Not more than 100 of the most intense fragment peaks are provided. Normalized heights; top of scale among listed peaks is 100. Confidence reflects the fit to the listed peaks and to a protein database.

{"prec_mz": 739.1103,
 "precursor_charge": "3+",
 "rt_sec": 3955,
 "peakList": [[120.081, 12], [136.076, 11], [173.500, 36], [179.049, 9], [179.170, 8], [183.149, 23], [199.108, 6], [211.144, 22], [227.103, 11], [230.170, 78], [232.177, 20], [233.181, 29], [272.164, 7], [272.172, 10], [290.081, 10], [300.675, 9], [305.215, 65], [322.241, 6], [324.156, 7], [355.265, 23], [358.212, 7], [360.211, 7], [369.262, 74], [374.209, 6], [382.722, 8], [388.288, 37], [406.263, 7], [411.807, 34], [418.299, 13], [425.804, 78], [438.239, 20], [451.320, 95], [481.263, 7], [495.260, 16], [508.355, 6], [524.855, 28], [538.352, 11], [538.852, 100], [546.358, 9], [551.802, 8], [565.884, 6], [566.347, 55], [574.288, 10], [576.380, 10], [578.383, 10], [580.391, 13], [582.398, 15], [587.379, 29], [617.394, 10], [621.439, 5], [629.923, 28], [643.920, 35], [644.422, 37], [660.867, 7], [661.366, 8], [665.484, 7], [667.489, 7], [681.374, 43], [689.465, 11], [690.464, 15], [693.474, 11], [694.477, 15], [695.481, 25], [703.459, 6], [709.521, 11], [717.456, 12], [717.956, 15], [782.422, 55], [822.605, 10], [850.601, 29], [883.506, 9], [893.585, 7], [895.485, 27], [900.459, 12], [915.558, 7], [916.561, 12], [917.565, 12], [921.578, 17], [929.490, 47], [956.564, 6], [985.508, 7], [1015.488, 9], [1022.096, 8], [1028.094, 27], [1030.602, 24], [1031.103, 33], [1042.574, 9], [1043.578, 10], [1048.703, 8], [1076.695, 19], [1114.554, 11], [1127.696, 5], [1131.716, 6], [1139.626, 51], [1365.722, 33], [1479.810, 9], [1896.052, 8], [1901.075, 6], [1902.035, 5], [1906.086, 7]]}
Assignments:
451.32: y1 +K(tmtpro)
566.35: y2 +D
681.37: y3 +D
782.42: y4 +T
929.49: y5 +F
1042.57: y6 +L
1139.63: y7 +P
1365.72: y9 +PE
369.26: b1++ +(tmtpro)-K(tmtpro)
850.60: b2 +L
425.80: b2++
1076.70: b4 +PE
538.85: b4++
587.38: b5++ +P
643.92: b6++ +L
717.46: b7++ +F
709.52: a1
822.61: a2
1048.70: a4
183.15: internal-LP-CO
199.11: internal-PE-CO
211.14: internal-LP
227.10: internal-PE
324.16: internal-PEP
358.21: internal-PLF
574.29: internal-PLFTD
120.08: F immonium
305.22: intact tag
644.42: b6++ isotope
717.96: b7++ isotope
1043.58: y6 isotope
Putative peptide: (tmtpro)-K(tmtpro)LPEPLFTDDK(tmtpro), firm, 99%
Mods: a TMTpro tag on the N-terminus, a TMTpro tag on K1 and a TMTpro tag on K11 | Calculated mass: 2214.3082 Da | Precursor error: +0.4 ppm | Bonds covered: 9 of 10 | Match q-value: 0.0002 | From protein: Rho GTPase activating protein 23 (Arhgap23, F1M2D4) | Location: 1014-1024 | Organism: Rattus norvegicus | Neutral mass: 2214.309 Da | Residues the ladder does not order: P3-E4

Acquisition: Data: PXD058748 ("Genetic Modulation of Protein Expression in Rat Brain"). Sample origin: Rattus norvegicus. The sample: material: whole brain. The proteins were cleaved with trypsin. MS instrument: Orbitrap Fusion | fragmentation: HCD.